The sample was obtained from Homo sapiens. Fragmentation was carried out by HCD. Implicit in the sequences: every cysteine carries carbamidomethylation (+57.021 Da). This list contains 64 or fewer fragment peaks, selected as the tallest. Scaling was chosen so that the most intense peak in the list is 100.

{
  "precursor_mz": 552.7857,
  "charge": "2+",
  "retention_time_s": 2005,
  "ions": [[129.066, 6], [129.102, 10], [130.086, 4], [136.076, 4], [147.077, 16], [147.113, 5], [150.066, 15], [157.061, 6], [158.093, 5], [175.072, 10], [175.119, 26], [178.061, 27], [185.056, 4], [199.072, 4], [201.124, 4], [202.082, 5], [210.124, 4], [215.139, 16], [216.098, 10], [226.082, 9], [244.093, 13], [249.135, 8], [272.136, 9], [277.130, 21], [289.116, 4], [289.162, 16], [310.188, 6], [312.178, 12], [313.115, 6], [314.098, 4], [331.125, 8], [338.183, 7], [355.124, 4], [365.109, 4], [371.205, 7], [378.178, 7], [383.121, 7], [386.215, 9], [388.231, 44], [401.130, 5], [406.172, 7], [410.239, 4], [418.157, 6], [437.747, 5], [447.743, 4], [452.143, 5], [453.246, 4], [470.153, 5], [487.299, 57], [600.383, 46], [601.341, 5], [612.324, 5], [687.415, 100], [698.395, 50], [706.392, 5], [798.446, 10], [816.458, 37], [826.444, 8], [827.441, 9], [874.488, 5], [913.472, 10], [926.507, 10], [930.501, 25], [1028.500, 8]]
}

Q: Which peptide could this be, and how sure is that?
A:
  SSNESLVVNR (99%)

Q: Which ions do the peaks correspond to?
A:
| m/z | ion |
|---|---|
| 175.119 | y1 |
| 289.162 | y2 |
| 388.231 | y3 |
| 487.299 | y4 |
| 600.383 | y5 |
| 687.415 | y6 |
| 816.458 | y7 |
| 930.501 | y8 |
| 175.072 | b2 |
| 289.116 | b3 |
| 418.157 | b4 |
| 158.093 | y1-17 |
| 272.136 | y2-17 |
| 371.205 | y3-17 |
| 798.446 | y7-18 |
| 913.472 | y8-17 |
| 157.061 | b2-18 |
| 401.130 | b4-17 |
| 147.077 | a2 |
| 201.124 | internal SL |
| 202.082 | internal SN |
| 216.098 | internal NE-28 |
| 226.082 | internal NE-18 |
| 244.093 | internal NE |
| 313.115 | internal SNE-18 |
| 331.125 | internal SNE |

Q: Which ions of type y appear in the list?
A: y1, y2, y3, y4, y5, y6, y7 and y8.

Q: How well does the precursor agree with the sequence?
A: The m/z calculates to 552.7858, so the error is -0.2 ppm.

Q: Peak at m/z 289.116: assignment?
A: m/z: 289.116 | Ion: b3 | Description: the first 3 residues (SSN), charge 1+

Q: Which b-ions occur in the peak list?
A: b2, b3 and b4.